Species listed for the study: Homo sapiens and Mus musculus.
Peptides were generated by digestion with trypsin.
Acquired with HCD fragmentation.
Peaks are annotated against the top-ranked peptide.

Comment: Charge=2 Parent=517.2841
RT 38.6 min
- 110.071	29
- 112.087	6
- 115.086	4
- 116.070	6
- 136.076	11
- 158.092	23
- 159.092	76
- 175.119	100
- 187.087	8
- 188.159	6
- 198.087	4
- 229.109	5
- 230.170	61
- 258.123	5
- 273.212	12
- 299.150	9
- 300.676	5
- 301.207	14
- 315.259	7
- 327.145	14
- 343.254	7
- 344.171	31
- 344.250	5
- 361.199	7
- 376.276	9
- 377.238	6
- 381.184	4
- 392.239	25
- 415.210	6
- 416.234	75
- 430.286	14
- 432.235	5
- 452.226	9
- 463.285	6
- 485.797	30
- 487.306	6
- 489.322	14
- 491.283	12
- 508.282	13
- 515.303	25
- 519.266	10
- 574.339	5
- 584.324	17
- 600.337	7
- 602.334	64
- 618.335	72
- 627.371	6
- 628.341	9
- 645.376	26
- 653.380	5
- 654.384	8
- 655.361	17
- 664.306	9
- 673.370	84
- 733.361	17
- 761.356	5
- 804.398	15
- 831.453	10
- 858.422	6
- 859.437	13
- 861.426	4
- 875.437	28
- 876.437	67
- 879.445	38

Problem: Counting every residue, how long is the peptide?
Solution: Residue count: 7.

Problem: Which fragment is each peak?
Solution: 112.09 immonium R-17, 158.09 y1-17, 159.09 immonium W, 175.12 y1, 230.17 intact tag, 258.12 int. AW, 273.21 a1, 301.21 b1, 344.17 y2-17, 361.20 y2, 415.21 y3-17, 416.23 b2, 432.24 y3, 487.31 a3, 508.28 precursor-18(2+), 515.30 b3, 519.27 y4, 574.34 a4, 584.32 b4-18, 602.33 b4, 618.34 y5, 645.38 a5, 655.36 b5-18, 673.37 b5, 733.36 y6

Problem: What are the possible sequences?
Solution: [TMT6plex]-ADVSAWR
Match probability: 0.99

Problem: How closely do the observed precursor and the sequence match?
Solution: The theoretical value, m/z 517.2850, yields a relative error of -1.8 ppm.